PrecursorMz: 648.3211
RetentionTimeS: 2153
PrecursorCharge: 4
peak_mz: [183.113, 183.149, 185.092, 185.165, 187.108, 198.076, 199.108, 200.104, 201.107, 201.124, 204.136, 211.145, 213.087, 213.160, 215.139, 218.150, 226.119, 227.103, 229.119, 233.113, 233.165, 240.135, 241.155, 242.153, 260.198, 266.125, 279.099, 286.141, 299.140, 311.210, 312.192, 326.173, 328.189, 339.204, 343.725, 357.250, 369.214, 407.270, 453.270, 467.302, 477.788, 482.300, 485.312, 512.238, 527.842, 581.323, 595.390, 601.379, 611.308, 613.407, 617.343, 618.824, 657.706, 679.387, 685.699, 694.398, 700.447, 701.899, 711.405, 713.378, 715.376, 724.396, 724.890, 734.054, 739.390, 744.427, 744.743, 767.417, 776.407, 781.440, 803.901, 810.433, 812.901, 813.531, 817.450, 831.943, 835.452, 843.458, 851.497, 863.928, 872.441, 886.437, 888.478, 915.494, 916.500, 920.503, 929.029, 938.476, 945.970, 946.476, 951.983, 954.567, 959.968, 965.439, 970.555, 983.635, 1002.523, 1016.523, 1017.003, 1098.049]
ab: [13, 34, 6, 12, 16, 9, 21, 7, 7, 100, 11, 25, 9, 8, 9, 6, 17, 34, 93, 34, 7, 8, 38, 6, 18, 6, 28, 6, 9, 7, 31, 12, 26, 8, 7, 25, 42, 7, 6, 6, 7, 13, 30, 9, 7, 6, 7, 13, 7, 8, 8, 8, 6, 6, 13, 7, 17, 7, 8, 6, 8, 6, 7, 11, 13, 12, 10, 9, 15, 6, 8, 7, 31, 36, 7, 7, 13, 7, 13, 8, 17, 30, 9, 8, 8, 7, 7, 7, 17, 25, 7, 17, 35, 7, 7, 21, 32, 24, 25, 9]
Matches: {"EVDTMRLRPHPYEFFLYYDV": "good, 90%"}
Elemental formula: C122H172N28O33S; Calculated mass: 2589.2362 Da; Precursor mass error: +7.4 ppm; Share of listed intensity explained: 24%; Bonds covered: 7 of 19; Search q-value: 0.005; From protein: Glutamine synthetase (glnA, A0A0K2G9R8); Species: Nitrospira moscoviensis; Observed mass: 2589.255 Da; Residues the ladder does not order: E1-V2, D3-E13, D19-V20
Fragment assignments: 233.113 [y_2], 229.119 [b_2], 812.901 [b_13^2], 886.437 [b_14^2], 959.968 [b_15^2], 1016.523 [b_16^2], 1098.049 [b_17^2], 803.901 [b_13-H2O^2], 201.124 [a_2]

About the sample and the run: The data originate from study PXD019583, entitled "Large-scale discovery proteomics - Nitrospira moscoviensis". Sample organism: Nitrospira moscoviensis. The sample: strain: M-1; genome: NZ_CP011801.1; material: cells; medium: NOB mineral salts medium with nitrite; setting: membrane bioreactor, steady state; extract: membrane protein fraction (DDM solubilised). The digesting enzyme was trypsin. Which instrument? Q Exactive.